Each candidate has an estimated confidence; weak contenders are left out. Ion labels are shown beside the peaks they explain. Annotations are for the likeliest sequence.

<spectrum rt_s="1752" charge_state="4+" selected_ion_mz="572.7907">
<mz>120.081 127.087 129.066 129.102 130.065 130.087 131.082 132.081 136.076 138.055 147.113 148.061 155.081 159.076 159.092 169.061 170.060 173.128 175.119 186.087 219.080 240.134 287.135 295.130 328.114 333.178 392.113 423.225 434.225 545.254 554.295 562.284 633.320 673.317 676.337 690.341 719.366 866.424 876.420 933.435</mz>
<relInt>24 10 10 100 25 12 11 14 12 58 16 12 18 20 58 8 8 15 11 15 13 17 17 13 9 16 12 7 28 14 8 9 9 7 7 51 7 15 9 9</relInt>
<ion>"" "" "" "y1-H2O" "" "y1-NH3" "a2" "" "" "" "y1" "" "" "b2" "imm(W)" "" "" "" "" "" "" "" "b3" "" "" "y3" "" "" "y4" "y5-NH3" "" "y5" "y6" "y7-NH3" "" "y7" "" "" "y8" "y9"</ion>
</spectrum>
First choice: TGQVDTRKQVNQGWGAQTGEK (prob. 0.99)
Modifications: none
Cleavages seen: 10 of 20
Precursor neutral mass: 2287.134 Da
Order not shown by the fragments: T1-G2, V4-Q12, G19-E20

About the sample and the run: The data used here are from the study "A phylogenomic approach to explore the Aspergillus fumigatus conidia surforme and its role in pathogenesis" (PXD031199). Sample conditions: material: conidial surface peptides (trypsin shaving); medium: potato dextrose agar. Cleaved with trypsin. Instrument = Q Exactive HF.